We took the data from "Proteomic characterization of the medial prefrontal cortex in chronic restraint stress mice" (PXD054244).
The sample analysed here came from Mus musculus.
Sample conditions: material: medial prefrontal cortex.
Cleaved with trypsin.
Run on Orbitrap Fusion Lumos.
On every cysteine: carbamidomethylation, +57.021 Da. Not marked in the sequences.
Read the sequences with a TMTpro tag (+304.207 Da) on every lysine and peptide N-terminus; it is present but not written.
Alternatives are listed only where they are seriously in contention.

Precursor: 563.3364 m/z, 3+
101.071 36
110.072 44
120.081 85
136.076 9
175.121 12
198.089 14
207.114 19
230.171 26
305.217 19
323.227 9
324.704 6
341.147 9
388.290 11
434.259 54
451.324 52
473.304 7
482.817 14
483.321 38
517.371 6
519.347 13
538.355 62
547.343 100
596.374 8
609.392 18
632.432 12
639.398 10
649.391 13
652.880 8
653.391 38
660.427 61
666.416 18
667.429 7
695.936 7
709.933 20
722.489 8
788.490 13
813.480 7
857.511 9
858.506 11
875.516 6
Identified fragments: 451.324 = y1 +K; 538.355 = y2 +S; 666.416 = y3 +Q; 813.480 = y4 +F; 434.259 = b1 +E; 547.343 = b2 +L; 660.427 = b3 +L; 788.490 = b4 +Q; 875.516 = b5 +S; 649.391 = y3-NH3; 324.704 = y3-H2O++; 857.511 = b5-H2O; 858.506 = b5-NH3; 519.347 = a2; 632.432 = a3; 101.071 = imm(Q); 120.081 = imm(F); 305.217 = intact tag
Best candidate: ELLQSFQSK (very strong, 99%)
Mods: only the fixed ones; Share of listed intensity explained: 63%; Bonds covered: 8 of 8; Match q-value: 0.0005; Source protein: Clusterin (Clu, Q06890); Taxon: Mus musculus; Neutral mass: 1686.987 Da; Stretches of unproven order: none